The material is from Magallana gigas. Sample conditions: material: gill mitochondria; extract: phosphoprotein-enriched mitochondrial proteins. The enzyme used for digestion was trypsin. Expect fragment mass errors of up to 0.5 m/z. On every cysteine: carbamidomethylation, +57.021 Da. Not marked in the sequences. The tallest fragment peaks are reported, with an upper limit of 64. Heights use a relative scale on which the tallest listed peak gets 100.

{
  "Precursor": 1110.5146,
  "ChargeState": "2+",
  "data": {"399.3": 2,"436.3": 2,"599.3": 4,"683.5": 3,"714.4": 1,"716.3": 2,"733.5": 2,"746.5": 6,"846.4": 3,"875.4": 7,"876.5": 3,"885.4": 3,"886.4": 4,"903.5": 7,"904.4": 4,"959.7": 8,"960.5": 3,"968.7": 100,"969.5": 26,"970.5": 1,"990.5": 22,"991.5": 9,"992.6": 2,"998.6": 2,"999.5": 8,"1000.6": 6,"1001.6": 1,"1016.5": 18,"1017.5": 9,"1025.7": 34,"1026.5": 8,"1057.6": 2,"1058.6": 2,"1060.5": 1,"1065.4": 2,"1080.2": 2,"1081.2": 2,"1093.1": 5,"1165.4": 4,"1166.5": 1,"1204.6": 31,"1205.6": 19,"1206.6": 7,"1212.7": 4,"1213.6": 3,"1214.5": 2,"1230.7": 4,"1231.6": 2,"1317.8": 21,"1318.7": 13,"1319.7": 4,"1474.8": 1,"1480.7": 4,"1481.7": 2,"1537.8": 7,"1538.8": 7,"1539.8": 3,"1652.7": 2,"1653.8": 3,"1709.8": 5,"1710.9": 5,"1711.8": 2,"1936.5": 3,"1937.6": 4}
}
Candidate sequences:
1. AVNPEGDGYITIDEFYSAMK (0.99)
Modifications: none
Molecular formula: C99H146N22O34S
Precursor mass error: +2.4 ppm
Share of listed intensity explained: 78%
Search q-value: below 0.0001
Measured neutral mass: 2219.015 Da
Interpreted peaks: 436.3 [y4], 599.3 [y5], 683.5 [b7], 746.5 [y6], 846.4 [y15-H2O++], 885.4 [b9-H2O], 886.4 [b9-NH3], 903.5 [b9], 904.4 [b9 isotope], 959.7 [y17-H2O++], 968.7 [y17++], 990.5 [y8], 991.5 [y8 isotope], 998.6 [b10-H2O], 999.5 [b10-NH3], 1000.6 [b10-NH3 isotope], 1016.5 [b10], 1017.5 [b10 isotope], 1025.7 [y18++], 1204.6 [y10], 1205.6 [y10 isotope], 1212.7 [b12-H2O], 1230.7 [b12], 1231.6 [b12 isotope], 1317.8 [y11], 1318.7 [y11 isotope], 1474.8 [b14], 1480.7 [y12], 1481.7 [y12 isotope], 1537.8 [y13], 1538.8 [y13 isotope], 1652.7 [y14], 1653.8 [y14 isotope], 1709.8 [y15], 1710.9 [y15 isotope]